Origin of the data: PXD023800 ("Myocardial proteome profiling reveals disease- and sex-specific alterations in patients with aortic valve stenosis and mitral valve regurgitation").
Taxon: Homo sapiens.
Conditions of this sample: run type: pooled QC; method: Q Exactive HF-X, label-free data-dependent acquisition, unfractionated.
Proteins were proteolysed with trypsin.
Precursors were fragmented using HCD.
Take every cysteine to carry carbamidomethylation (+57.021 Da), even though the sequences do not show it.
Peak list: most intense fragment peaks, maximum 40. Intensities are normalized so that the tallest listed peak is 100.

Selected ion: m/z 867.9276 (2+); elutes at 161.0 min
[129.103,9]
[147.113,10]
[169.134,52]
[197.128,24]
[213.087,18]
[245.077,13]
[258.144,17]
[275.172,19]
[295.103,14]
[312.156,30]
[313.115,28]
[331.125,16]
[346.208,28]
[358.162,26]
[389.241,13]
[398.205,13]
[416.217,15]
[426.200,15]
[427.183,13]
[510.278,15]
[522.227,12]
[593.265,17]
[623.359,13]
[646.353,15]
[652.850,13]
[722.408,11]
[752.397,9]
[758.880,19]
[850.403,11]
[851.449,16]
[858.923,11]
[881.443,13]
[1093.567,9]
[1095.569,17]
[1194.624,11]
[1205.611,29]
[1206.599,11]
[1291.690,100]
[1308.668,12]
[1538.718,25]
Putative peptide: PVDDGGTEIEGYILEK, probability 99%
PTMs: none
Calculated mass: 1733.8360 Da
Precursor error: +2.7 ppm
Intensity explained: 37%
Backbone bonds with an ion: 9 of 15
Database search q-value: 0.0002
Protein match: Titin (TTN, Q8WZ42)
Location: 25852-25867
Taxon: Homo sapiens
Precursor neutral mass: 1733.841 Da
Residues the ladder does not order: P1-V2, E8-I9, G11-I13, L14-E15
Assignments:
- y_1-H2O, 129.103
- y_1, 147.113
- a_2, 169.134
- b_2, 197.128
- y_2-H2O, 258.144
- b_3, 312.156
- int(DGGT), 331.125
- y_3, 389.241
- b_4, 427.183
- y_6, 722.408
- y_7, 851.449
- precursor-H2O++, 858.923
- y_9, 1093.567
- y_10, 1194.624
- y_12, 1308.668
- y_14, 1538.718